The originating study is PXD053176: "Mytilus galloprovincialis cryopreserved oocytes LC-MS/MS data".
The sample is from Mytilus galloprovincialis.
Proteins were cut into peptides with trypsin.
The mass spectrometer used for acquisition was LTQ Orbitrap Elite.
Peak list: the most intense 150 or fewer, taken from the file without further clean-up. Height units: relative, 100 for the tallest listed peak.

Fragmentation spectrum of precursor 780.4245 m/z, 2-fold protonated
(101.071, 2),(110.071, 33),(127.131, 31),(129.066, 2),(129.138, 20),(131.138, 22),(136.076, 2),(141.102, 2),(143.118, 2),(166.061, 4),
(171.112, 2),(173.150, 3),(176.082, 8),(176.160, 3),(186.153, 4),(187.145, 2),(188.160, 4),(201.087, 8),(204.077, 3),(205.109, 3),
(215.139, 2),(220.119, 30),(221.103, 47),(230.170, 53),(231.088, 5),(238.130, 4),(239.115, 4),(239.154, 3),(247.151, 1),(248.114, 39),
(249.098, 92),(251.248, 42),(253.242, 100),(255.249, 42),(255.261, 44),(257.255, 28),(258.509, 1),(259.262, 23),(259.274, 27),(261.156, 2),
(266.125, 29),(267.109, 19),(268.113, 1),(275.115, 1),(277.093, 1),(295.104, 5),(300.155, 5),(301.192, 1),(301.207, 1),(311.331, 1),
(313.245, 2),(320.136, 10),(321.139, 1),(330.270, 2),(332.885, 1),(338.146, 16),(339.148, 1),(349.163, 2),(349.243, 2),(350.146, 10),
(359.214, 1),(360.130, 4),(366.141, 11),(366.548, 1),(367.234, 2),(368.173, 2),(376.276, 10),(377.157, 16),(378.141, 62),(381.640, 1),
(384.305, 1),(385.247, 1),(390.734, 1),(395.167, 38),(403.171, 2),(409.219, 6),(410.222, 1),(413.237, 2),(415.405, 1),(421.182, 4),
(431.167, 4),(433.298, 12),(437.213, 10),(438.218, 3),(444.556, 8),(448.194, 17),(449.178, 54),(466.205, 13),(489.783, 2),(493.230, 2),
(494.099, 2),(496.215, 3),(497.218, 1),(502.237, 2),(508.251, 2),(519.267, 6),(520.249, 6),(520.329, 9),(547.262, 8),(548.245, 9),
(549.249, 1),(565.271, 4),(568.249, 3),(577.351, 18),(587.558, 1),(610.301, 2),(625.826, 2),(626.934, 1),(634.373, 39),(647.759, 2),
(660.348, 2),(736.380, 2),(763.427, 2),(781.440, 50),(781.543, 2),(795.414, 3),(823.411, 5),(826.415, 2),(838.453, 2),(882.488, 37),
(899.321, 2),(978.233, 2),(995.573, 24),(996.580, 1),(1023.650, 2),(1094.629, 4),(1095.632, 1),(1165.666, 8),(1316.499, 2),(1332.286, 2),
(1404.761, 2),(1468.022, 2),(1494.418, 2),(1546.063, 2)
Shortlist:
1) QHEAVITFGGSGK[+229.1629] (secure, 99%)
Mods: a TMT 6/10/11-plex tag on K13
Calculated monoisotopic mass: 1558.8306 Da
Cleavages seen: 10 of 12
Protein's organism: Mytilus galloprovincialis
Explained peaks:
mz,ion
101.07,a1
110.07,imm(H)
127.13,tag reporter
129.14,tag reporter
131.14,tag reporter
143.12,int(AV-CO)
171.11,int(AV)
187.15,int(IT-CO)
201.09,int(EA)
215.14,int(IT)
230.17,intact tag
238.13,a2
239.12,int(HE-CO)
248.11,b2-H2O
249.10,b2-NH3
266.13,b2
267.11,int(HE)
268.11,int(HE) isotope
300.16,int(EAV)
320.14,int(HEA-H2O)
321.14,int(HEA-H2O) isotope
338.15,int(HEA)
339.15,int(HEA) isotope
376.28,y1
377.16,b3-H2O
378.14,b3-NH3
385.25,int(AVIT)
395.17,b3
413.24,int(EAVI)
433.30,y2
437.21,int(HEAV)
438.22,int(HEAV) isotope
448.19,b4-H2O
449.18,b4-NH3
466.21,b4
520.33,y3
547.26,b5-H2O
548.25,b5-NH3
549.25,b5-NH3 isotope
565.27,b5
577.35,y4
634.37,y5
660.35,b6-H2O
763.43,y6-H2O
882.49,y7
995.57,y8
996.58,y8 isotope